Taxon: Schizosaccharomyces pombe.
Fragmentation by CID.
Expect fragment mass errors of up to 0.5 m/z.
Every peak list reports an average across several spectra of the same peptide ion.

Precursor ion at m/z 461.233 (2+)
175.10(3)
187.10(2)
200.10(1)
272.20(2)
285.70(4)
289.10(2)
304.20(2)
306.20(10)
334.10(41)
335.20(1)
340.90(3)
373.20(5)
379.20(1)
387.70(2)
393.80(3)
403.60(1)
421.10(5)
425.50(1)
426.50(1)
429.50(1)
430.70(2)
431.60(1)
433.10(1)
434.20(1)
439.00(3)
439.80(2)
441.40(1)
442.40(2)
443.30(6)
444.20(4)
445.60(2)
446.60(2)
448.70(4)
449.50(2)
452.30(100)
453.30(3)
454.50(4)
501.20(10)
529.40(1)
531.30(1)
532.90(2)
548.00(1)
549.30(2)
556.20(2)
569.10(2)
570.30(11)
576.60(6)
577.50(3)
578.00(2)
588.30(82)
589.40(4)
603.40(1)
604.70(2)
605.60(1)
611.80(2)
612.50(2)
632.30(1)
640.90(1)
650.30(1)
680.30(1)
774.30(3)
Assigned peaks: 175.10 (y1), 272.20 (y2), 373.20 (y3), 501.20 (y5), 588.30 (y6), 774.30 (y7), 334.10 (b2), 421.10 (b3), 549.30 (b5), 570.30 (y6-H2O), 306.20 (a2), 452.30 (prec-H2O++), 589.40 (y6 isotope)
Proposed sequence: FWSGATPR
Conf.: almost certain, 99%
Other candidates: none
Modifications: none; Monoisotopic mass: 920.4505 Da; Bond coverage: 6 of 7